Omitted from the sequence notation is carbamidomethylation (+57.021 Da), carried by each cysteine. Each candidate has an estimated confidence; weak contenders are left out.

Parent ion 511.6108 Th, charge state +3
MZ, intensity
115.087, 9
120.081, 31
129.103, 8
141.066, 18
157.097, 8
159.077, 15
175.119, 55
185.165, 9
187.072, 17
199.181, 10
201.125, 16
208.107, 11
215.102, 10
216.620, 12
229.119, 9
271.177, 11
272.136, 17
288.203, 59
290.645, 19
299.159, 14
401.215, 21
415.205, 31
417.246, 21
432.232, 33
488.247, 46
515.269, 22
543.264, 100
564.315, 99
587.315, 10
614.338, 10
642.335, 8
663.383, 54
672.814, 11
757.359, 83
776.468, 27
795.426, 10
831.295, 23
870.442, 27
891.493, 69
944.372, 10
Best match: RGSNQVDLVFEIR, probability 99%
Modifications: none; Elemental formula: C66H109N21O21; Mass error: -0.1 ppm; Share of listed intensity explained: 72%; Bond coverage: 9 of 12; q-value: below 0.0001
Fragment annotation: 543.264 is b5, 564.315 is y4, 757.359 is b7, 891.493 is y7, 288.203 is y2, 175.119 is y1, 663.383 is y5, 120.081 is imm(F), 415.205 is b4, 776.468 is y6, 870.442 is b8, 515.269 is a5, 417.246 is y3, 272.136 is b5^2, 201.125 is int DL-CO, 208.107 is b4^2, 271.177 is y2-NH3, 614.338 is a6, 215.102 is int VD, 229.119 is int DL, 642.335 is b6

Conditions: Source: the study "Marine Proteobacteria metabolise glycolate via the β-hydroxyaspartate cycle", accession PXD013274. Sample from Paracoccus denitrificans PD1222. Mid-exponential cells in minimal medium with succinate or glycolate; SDS lysis with heat and sonication, TCEP reduction, iodoacetamide alkylation, SP3 cleanup, trypsin digestion, C18 desalting; LC-MS/MS on Q Exactive. Conditions of this sample: strain: PD1222; material: cells; time: mid-exponential phase; extract: SDS lysate, tryptic peptides (SP3). Proteins were digested with trypsin. Tandem mass spectra were obtained on Q Exactive.